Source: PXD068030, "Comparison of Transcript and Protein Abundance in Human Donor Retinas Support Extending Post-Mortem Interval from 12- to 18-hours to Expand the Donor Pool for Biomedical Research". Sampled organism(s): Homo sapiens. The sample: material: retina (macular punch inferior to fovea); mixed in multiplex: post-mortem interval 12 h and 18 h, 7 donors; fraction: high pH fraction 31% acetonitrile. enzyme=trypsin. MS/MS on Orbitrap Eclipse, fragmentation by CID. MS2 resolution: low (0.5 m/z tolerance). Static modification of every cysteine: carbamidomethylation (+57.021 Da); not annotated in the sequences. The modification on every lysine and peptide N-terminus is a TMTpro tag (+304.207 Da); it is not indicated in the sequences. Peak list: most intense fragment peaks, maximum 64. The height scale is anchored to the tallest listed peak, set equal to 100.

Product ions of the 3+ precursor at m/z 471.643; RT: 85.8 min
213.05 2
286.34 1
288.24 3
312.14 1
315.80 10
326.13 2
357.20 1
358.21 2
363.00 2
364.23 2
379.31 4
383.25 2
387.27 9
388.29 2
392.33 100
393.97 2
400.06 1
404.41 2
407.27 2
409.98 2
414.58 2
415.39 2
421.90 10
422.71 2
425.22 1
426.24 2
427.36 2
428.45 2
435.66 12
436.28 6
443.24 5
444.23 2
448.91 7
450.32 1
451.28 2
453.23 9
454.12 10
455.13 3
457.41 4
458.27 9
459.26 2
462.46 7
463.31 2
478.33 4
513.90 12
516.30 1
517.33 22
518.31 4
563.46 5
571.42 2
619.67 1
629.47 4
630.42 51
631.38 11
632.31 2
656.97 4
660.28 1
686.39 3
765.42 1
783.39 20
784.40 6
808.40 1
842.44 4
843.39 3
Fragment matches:
288.24 y2
387.27 y3
458.27 y4
571.42 y5
686.39 y6
783.39 y7
392.33 y7 2+
448.91 y8 2+
517.33 b2
630.42 b3
315.80 b3 2+
842.44 b5
421.90 b5 2+
478.33 b6 2+
513.90 b7 2+
563.46 b8 2+
383.25 y7-H2O 2+
388.29 y3 iso1
459.26 y4 iso1
518.31 b2 iso1
631.38 b3 iso1
784.40 y7 iso1
Possible sequences:
1) VILPDLAVLR: 99%
Modified residues: only the fixed ones | Elemental formula: C60[13C]7H118N14[15N]2O16 | Calculated monoisotopic mass: 1411.9087 Da | Bond coverage: 7 of 9 | Protein's organism: Homo sapiens | Observed mass: 1411.907 Da | Order taken from the database: V1-I2, L9-R10